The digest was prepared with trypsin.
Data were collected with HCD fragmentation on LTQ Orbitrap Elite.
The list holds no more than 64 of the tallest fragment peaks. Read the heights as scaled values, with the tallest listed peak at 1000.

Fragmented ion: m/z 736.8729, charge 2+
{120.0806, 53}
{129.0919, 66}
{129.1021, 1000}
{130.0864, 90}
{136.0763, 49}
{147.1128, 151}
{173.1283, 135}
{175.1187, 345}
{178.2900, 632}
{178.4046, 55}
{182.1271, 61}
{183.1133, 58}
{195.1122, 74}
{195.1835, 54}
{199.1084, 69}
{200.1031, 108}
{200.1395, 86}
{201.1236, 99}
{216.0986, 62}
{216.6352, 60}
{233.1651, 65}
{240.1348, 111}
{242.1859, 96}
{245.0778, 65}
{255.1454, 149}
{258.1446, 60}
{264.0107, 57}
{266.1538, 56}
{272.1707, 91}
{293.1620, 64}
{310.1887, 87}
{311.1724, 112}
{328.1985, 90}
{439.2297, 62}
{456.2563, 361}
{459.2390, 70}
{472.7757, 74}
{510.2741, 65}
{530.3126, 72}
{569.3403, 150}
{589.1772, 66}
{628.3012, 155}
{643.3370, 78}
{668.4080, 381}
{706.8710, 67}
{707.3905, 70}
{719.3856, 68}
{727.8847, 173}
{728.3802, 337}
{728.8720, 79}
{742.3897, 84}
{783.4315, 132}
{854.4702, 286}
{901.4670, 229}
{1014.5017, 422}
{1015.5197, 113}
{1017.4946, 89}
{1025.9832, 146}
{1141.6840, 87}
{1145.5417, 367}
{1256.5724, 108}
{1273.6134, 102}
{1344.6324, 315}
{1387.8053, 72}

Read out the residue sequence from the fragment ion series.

The neutral mass calculated from the precursor m/z 736.8729 and charge 2+ is 1471.731 Da.

With water plus a proton (19.018) as the starting point, the y ladder from the C-terminus reads:
y1 175.1187: +156.1009 = R
y2 272.1707: +97.0520 = P
y4 456.2563: +184.0856 = a mass that would fit P + S
y5 569.3403: +113.0840 = L/I
y6 668.4080: +99.0677 = V
y7 783.4315: +115.0235 = D
y8 854.4702: +71.0387 = A
y9 1014.5017: +160.0315 = C(+57.02)
y10 1145.5417: +131.0400 = M
y11 1273.6134: +128.0717 = Q
y12 1344.6324: +71.0190 = A
From: last y ion; to: whole peptide (MH+); difference: 128.11 = K

The b ladder begins at 1.007 (a proton) and is read from the N-terminus:
b2 200.1395: +199.1322 = a mass that would fit A + K
b3 328.1985: +128.0590 = Q
b4 459.2390: +131.0405 = M
b? 1017.4946: +558.2556 = a gap, left open

Together the steps give KAQMC[+57.0215]ADVL[184.0856]PR, with each open stretch written as its mass. L is written for L/I.

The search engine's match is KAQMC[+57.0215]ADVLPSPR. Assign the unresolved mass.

184.0856 Da is PS, whose residues add up to 184.085.
The peptide's calculated mass is 1471.728 Da.

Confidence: 0.99
Interpreted peaks: y1+ 175.1187, b2-H2O+ 182.1271, b2-NH3+ 183.1133, int. AQ 200.1031, b2+ 200.1395, y2-NH3+ 255.1454, y2+ 272.1707, b3-H2O+ 310.1887, b3-NH3+ 311.1724, b3+ 328.1985, y4-NH3+ 439.2297, y4+ 456.2563, b4+ 459.2390, y5+ 569.3403, y11-H2O++ 628.3012, y6+ 668.4080, y7+ 783.4315, y8+ 854.4702, y9+ 1014.5017, b9+ 1017.4946, y10+ 1145.5417, y11-NH3+ 1256.5724, y11+ 1273.6134, y12+ 1344.6324